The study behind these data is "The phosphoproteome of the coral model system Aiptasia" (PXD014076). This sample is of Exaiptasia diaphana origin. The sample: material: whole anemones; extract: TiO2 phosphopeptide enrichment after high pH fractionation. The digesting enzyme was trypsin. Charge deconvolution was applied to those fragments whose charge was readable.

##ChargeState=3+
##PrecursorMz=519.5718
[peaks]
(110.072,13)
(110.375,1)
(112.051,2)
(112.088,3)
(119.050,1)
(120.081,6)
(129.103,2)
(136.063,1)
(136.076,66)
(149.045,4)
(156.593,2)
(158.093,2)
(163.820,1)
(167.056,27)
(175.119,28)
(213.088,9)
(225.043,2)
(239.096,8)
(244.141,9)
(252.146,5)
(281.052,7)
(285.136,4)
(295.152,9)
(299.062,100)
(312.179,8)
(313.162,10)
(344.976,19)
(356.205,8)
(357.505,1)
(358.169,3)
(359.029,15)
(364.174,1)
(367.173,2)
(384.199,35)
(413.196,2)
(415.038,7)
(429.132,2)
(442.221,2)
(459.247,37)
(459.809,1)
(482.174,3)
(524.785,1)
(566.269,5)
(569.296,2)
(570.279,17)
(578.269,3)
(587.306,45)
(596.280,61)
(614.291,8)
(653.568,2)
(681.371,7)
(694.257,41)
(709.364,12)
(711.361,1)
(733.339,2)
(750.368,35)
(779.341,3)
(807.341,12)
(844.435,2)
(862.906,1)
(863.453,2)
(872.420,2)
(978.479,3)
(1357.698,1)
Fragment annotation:
mz,ion
175.119,y1
312.179,y2
156.593,y2(2+)
459.247,y3
587.306,y4
750.368,y5
863.453,y6
978.479,y7
244.141,b2
482.174,b4
694.257,b6
807.341,b7
158.093,y1-NH3
295.152,y2-NH3
442.221,y3-NH3
569.296,y4-H2O
570.279,y4-NH3
733.339,y5-NH3
367.173,y5-NH3(2+)
313.162,b3-H3PO4
384.199,b4-H3PO4
596.280,b6-H3PO4
709.364,b7-H3PO4
872.420,b8-H3PO4
779.341,a7
213.088,int(PD)
285.136,int(FH)
413.196,int(QFH)
110.072,imm H
112.088,imm R-NH3
120.081,imm F
136.076,imm Y
Top candidate: RSS[+79.9663]APDLYQFHR (probable, 90%); alternatively RS[+79.9663]SAPDLYQFHR (outside chance, 5%)
Formula: C65H98N21O22P; Theoretical neutral mass: 1555.6933 Da; Error: +0.2 ppm; Intensity explained: 66%; Organism: Exaiptasia diaphana